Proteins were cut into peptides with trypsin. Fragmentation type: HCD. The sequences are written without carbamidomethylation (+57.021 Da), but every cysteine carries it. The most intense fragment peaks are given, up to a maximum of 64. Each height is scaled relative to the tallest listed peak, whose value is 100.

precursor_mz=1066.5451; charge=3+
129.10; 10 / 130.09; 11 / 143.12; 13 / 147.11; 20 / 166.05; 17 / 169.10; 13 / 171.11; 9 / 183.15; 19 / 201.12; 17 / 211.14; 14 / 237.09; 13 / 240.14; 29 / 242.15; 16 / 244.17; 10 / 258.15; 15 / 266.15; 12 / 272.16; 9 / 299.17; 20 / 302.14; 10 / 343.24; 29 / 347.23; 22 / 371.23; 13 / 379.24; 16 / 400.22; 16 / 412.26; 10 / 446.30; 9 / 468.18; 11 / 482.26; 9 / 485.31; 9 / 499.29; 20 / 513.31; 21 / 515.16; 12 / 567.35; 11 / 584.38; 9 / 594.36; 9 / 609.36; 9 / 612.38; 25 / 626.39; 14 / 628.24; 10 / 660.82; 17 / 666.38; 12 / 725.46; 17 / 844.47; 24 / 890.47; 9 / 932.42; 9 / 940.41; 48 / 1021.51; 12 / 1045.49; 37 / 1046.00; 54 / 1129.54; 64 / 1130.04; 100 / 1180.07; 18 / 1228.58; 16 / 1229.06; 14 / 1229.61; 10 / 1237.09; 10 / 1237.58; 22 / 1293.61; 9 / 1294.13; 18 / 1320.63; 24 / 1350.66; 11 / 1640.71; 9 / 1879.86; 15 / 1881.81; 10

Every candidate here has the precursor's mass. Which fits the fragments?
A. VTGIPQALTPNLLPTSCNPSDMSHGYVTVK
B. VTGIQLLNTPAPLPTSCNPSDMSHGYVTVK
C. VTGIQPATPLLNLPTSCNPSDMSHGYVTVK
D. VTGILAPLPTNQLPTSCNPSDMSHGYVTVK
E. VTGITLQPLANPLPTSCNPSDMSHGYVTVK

The answer is VTGIQLLNTPAPLPTSCNPSDMSHGYVTVK, option B.

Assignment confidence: 99%
Peak assignments: 147.11 = y1 +K; 347.23 = y3 +TV; 446.30 = y4 +V; 609.36 = y5 +Y; 666.38 = y6 +G; 890.47 = y8 +SH; 1021.51 = y9 +M; 1320.63 = y12 +PSD; 660.82 = y12++; 1879.86 = y17; 940.41 = y17++; 1045.49 = y19++ +PL; 1129.54 = y21++ +PA; 1180.07 = y22++ +T; 1237.09 = y23++ +N; 1293.61 = y24++ +L; 201.12 = b2 +VT; 258.15 = b3 +G; 371.23 = b4 +I; 499.29 = b5 +Q; 612.38 = b6 +L; 725.46 = b7 +L; 129.10 = y1-H2O; 130.09 = y1-NH3; 1228.58 = y23-NH3++; 240.14 = b3-H2O; 482.26 = b5-NH3; 594.36 = b6-H2O; 343.24 = a4; 584.38 = a6; 143.12 = int. GI-CO; 169.10 = int. PA; 171.11 = int. GI; 183.15 = int. PL-CO; 211.14 = int. PL; 242.15 = int. IQ; 266.15 = int. PAP; 272.16 = int. TGI; 299.17 = int. GIQ; 379.24 = int. PAPL; 400.22 = int. TGIQ; 412.26 = int. GIQL; 1046.00 = y19++ 13C; 1130.04 = y21++ 13C; 1237.58 = y23++ 13C